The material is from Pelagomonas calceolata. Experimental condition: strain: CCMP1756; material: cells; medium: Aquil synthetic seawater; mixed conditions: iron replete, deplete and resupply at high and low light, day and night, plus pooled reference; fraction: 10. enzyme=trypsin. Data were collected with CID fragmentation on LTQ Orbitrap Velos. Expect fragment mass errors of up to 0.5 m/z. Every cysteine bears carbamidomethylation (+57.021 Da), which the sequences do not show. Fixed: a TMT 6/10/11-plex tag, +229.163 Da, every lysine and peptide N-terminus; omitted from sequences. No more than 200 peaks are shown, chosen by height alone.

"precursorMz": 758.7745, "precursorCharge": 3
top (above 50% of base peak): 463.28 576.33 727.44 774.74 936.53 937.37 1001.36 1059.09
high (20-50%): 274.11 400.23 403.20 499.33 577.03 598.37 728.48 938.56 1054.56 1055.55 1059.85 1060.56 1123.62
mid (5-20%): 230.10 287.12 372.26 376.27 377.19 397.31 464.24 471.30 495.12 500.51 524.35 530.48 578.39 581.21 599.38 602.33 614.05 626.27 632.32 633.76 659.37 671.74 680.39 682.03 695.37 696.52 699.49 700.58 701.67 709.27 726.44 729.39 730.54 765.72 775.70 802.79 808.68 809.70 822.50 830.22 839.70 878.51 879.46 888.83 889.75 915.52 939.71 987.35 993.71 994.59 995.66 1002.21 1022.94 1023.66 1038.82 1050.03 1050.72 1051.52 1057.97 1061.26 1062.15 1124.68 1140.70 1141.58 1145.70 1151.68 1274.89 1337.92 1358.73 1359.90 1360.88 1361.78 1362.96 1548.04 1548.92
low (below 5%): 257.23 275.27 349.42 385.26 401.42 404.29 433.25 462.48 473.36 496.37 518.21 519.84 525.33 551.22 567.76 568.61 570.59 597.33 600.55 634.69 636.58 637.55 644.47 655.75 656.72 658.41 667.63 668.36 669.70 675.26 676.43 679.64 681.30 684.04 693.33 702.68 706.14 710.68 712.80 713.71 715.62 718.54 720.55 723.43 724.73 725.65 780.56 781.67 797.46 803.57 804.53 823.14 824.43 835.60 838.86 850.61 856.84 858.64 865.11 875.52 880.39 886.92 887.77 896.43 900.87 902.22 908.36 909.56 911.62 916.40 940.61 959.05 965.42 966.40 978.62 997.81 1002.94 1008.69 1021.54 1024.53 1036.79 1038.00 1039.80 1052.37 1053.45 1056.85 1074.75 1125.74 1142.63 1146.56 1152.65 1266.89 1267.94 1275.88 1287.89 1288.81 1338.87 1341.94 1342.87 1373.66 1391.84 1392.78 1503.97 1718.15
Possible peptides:
1. GLVVEPLADLYKDEVR	99%
Elemental formula: C98[13C]8H174N22[15N]2O30
Calculated monoisotopic mass: 2273.3037 Da
Intensity explained: 36%
Bonds covered: 13 of 15
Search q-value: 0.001
Organism: Pelagomonas calceolata
Order taken from the database: L7-A8, L10-Y11
Annotated peaks: 274.11 y2; 287.12 b1; 372.26 a2; 400.23 b2; 401.42 b2 13C; 403.20 y3; 404.29 y3 13C; 471.30 a3; 499.33 b3; 500.51 b3 13C; 518.21 y4; 576.33 y7++; 598.37 b4; 599.38 b4 13C; 727.44 b5; 728.48 b5 13C; 774.74 y11++; 824.43 b6; 875.52 y5; 888.83 y13++; 936.53 b13++; 994.59 y15++; 1001.36 b14++; 1008.69 b8; 1050.72 b15++; 1123.62 b9; 1124.68 b9 13C; 1151.68 y7; 1152.65 y7 13C